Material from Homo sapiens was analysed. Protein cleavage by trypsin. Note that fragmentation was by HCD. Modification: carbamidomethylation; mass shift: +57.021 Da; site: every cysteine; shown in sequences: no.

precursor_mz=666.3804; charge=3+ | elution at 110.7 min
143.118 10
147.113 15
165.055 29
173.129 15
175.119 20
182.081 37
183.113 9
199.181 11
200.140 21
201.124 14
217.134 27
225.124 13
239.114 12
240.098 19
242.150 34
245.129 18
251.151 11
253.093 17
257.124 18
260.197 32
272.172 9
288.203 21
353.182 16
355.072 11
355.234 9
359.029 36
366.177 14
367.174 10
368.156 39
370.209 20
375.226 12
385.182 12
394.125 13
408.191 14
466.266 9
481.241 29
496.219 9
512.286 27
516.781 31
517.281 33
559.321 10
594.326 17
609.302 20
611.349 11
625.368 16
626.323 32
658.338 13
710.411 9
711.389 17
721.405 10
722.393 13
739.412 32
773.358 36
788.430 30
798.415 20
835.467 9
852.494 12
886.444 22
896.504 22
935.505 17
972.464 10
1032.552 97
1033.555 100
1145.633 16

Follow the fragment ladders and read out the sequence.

Precursor (3+) at m/z 666.3804: neutral mass 1996.119 Da.

Series: y; read from: C-terminus; start: water plus a proton (19.018):
y1 147.113: +128.095 = K
y2 260.197: +113.084 = L/I
y3 375.226: +115.029 = D
y4 512.286: +137.060 = H
y5 625.368: +113.082 = L/I
y6 788.430: +163.062 = Y
y7 935.505: +147.075 = F
y8 1032.552: +97.047 = P
y9 1145.633: +113.081 = L/I
From the last y ion to the intact peptide (MH+): 851.49 = unidentified residues

In the b series, reading runs from the N-terminus and begins at a proton (1.007):
b2 242.150: +241.143 = possibly L/I + Q
b3 370.209: +128.059 = Q
b5 626.323: +256.114 = a gap consistent with Q + Q
b6 739.412: +113.089 = L/I
b7 852.494: +113.082 = L/I

These steps get as far as [241.143]Q[256.114]LLLPFYLHDLK, leaving the gaps open. Each L may be isoleucine.

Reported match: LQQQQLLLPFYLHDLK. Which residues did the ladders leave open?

241.143 Da is LQ, whose residues add up to 241.143.
256.114 Da is QQ, whose residues add up to 256.117.
The whole peptide comes to 1996.115 Da, against 1996.119 measured.

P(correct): 99%
Labelled peaks:
y1: 147.113
b2-17: 225.124
b2: 242.150
y2: 260.197
b3-17: 353.182
int. QLL: 355.234
int. LHD: 366.177
b3: 370.209
y3: 375.226
int. QQQ: 385.182
int. PFY: 408.191
b4-17: 481.241
y4: 512.286
y8^2: 516.781
y8^2+i: 517.281
b5-17: 609.302
y5: 625.368
b5: 626.323
int. PFYLH: 658.338
b6-18: 721.405
b6: 739.412
int. PFYLHD: 773.358
y6: 788.430
b7-17: 835.467
b7: 852.494
y7: 935.505
y8: 1032.552
y8+i: 1033.555
y9: 1145.633